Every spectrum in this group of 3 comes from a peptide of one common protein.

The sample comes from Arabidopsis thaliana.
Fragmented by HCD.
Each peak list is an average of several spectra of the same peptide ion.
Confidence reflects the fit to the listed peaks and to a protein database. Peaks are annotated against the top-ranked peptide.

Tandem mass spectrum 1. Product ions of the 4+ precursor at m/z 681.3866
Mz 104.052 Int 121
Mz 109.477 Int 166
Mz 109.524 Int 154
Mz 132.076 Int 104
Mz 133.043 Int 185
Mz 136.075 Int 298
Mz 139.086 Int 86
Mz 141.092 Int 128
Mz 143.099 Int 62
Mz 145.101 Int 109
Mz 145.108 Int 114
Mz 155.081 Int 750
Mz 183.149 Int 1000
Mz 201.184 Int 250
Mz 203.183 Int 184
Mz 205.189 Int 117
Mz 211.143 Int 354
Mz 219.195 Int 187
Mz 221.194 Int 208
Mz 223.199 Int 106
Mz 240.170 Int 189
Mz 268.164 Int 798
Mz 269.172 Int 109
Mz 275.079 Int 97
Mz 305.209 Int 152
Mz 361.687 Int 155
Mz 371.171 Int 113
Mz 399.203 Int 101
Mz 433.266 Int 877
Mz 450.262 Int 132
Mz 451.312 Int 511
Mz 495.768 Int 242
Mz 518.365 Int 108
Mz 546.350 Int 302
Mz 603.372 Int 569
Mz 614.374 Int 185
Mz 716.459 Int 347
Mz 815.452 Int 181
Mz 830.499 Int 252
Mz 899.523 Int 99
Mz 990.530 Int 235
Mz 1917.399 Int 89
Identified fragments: Imm-M = 104.052, Imm-C(cam) = 133.043, Imm-Y = 136.075, internal PGI = 268.164, internal PGI isotope = 269.172, intact tag = 305.209, internal C[Carbamidomethyl]PI = 371.171, internal PGIM = 399.203, b1 = 433.266, y1 = 451.312, a2 = 518.365, b2 = 546.350, b3 = 603.372, y2 = 614.374, b4 = 716.459, y4 = 815.452, b5 = 830.499, b6 = 990.530
Assignment: [iTRAQ8plex]-QIGINC[Carbamidomethyl]PIVPGIMPISNYK[iTRAQ8plex]
Estimated confidence: 99%
Runners-up: nothing close

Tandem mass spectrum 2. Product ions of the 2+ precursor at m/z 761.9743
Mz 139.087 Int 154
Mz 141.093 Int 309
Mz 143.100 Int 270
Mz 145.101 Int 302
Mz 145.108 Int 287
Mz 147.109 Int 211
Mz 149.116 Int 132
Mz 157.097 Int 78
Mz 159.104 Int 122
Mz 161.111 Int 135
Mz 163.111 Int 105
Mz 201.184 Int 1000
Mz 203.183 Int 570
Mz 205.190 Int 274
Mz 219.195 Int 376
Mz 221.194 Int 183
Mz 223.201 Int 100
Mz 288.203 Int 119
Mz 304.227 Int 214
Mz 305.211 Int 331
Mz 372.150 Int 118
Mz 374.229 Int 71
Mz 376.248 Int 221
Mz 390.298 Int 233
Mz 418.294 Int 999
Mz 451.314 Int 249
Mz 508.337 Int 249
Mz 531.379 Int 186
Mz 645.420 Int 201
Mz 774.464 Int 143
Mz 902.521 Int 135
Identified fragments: intact tag = 305.211, internal NEQ = 372.150, a1 = 390.298, b1 = 418.294, y1 = 451.314, y2 = 508.337, b2 = 531.379, b3 = 645.420, b4 = 774.464, b5 = 902.521
Assignment: [iTRAQ8plex]-IINEQLGK[iTRAQ8plex]
Estimated confidence: 99%
Runners-up: nothing close

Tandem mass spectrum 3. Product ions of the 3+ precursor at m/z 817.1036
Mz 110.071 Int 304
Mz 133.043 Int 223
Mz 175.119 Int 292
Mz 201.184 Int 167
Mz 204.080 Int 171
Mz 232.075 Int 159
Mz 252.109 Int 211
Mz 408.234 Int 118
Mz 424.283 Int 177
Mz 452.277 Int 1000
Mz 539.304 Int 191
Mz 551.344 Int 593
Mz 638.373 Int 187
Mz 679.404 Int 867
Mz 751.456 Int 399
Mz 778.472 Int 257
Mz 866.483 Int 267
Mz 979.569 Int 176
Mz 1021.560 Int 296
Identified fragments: Imm-H = 110.071, Imm-C(cam) = 133.043, y1 = 175.119, internal AC[Carbamidomethyl]-CO = 204.080, internal AC[Carbamidomethyl] = 232.075, internal NH = 252.109, y3-NH3 = 408.234, a1 = 424.283, b1 = 452.277, y4 = 539.304, b2 = 551.344, y5 = 638.373, b3 = 679.404, y6 = 751.456, b4 = 778.472, y7 = 866.483, y8 = 979.569, b7 = 1021.560
Assignment: [iTRAQ8plex]-FVQVEGGFAC[Carbamidomethyl]ALDLVNHIR
Estimated confidence: 99%
Runners-up: nothing close

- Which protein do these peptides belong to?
  Methylenetetrahydrofolate reductase (NADH) 1 (MTHFR1, Q9SE60).

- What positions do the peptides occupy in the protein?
  FVQVEGGFACALDLVNHIR (121-139), QIGINCPIVPGIMPISNYK (210-228), IINEQLGK (423-430).

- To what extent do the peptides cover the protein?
  8%, that is 46 of 592 residues.